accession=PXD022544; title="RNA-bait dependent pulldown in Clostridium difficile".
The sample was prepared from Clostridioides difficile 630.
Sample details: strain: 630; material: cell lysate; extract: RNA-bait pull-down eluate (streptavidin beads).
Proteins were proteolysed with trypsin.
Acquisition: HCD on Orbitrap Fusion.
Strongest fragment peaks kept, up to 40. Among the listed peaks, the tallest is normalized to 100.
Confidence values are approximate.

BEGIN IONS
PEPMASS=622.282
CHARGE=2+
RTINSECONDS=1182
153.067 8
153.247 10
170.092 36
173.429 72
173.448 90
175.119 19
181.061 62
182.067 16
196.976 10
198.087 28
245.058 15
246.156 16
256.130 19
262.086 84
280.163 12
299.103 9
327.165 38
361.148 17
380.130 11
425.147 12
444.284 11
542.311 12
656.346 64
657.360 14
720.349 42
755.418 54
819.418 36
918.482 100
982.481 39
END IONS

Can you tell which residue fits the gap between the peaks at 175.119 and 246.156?
That is a gap of 71.037, so it matches alanine (A) (residue mass 71.037).

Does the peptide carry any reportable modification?
Yes, the peptide carries oxidation on M2 and oxidation on M6.

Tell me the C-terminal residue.
Arginine, written R.

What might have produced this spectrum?
NM[+15.9949]YVNM[+15.9949]NVAR
Probability correct: 0.99

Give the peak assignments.
175.119 -> y1, 198.087 -> b2-CH4SO, 245.058 -> b2-NH3, 246.156 -> y2, 262.086 -> b2, 361.148 -> b3-CH4SO, 425.147 -> b3, 656.346 -> y6-CH4SO, 720.349 -> y6, 755.418 -> y7-CH4SO, 819.418 -> y7, 918.482 -> y8-CH4SO, 982.481 -> y8

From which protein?
Fic family protein (CD630_15420, Q18C64), residues 11 to 20.

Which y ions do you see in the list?
y1, y2, y6, y7 and y8.